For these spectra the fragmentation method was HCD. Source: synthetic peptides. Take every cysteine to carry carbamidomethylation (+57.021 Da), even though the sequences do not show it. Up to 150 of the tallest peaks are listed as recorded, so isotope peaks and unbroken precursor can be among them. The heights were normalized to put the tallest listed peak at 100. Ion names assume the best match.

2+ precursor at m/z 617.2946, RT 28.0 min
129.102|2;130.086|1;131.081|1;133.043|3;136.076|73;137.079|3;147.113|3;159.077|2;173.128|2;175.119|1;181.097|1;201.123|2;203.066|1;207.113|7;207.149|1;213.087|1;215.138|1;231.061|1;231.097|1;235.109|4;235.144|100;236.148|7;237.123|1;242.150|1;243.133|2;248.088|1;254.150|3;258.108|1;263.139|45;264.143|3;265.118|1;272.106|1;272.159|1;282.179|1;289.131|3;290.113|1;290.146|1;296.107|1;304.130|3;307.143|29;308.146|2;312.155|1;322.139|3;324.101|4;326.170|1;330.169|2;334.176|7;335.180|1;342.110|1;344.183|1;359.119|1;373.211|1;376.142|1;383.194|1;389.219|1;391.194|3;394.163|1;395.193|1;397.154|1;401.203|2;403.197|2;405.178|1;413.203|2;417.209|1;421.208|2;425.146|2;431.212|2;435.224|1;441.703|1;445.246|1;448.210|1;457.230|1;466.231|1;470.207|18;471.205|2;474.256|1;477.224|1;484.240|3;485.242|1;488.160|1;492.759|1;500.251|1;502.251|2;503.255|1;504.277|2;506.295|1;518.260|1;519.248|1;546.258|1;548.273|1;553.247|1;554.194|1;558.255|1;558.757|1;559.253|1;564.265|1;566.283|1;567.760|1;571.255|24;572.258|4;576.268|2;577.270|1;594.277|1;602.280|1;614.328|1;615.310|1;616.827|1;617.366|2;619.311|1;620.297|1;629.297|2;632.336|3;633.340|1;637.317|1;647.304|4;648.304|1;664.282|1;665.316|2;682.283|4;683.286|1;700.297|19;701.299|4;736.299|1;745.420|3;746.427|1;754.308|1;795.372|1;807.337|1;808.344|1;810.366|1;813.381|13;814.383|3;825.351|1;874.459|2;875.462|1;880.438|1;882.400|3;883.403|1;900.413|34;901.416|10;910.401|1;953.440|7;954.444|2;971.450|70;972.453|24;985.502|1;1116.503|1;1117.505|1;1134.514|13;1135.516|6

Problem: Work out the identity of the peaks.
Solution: 147.113: y1; 307.143: y2; 470.207: y3; 571.255: y4; 700.297: y5; 813.381: y6; 900.413: y7; 971.450: y8; 1134.514: y9; 567.760: y9(2+); 263.139: b2; 334.176: b3; 421.208: b4; 129.102: y1-H2O; 130.086: y1-NH3; 289.131: y2-H2O; 553.247: y4-H2O; 682.283: y5-H2O; 795.372: y6-H2O; 882.400: y7-H2O; 441.703: y7-H2O(2+); 953.440: y8-H2O; 477.224: y8-H2O(2+); 1116.503: y9-H2O; 403.197: b4-H2O; 235.144: a2; 131.081: AS-CO internal; 159.077: AS internal; 173.128: SL-CO internal; 201.123: SL internal; 207.113: YA-CO internal; 213.087: ET-H2O internal; 215.138: LE-CO internal; 231.097: ET internal; 235.109: YA internal; 237.123: TY-CO internal; 243.133: LE internal; 254.150: ASL-H2O internal; 265.118: TY internal; 272.159: ASL internal; 296.107: YC-CO internal; 304.130: YAS-H2O internal; 312.155: SLE-H2O internal; 322.139: YAS internal; 324.101: YC internal; 326.170: LET-H2O internal; 330.169: SLE internal; 344.183: LET internal; 394.163: ETY internal; 401.203: ASLE internal; 425.146: TYC internal; 431.212: SLET internal; 435.224: YASL internal; 554.194: ETYC internal; 133.043: C(cam) immonium; 136.076: Y immonium; 137.079: Y immonium iso1; 236.148: a2 iso1; 264.143: b2 iso1; 308.146: y2 iso1; 335.180: b3 iso1; 572.258: y4 iso1; 683.286: y5-H2O iso1; 701.299: y5 iso1; 814.383: y6 iso1; 883.403: y7-H2O iso1; 901.416: y7 iso1; 954.444: y8-H2O iso1; 972.453: y8 iso1; 1117.505: y9-H2O iso1; 1135.516: y9 iso1

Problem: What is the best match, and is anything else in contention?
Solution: VYASLETYCK
Match confidence: near certain, 99%
Probably mixed in: DDQELQITDR (2+), giving 175.119: y1; 231.061: b2; 290.146: y2; 359.119: b3; 391.194: y3; 488.160: b4; 504.277: y4; 632.336: y5; 745.420: y6; 874.459: y7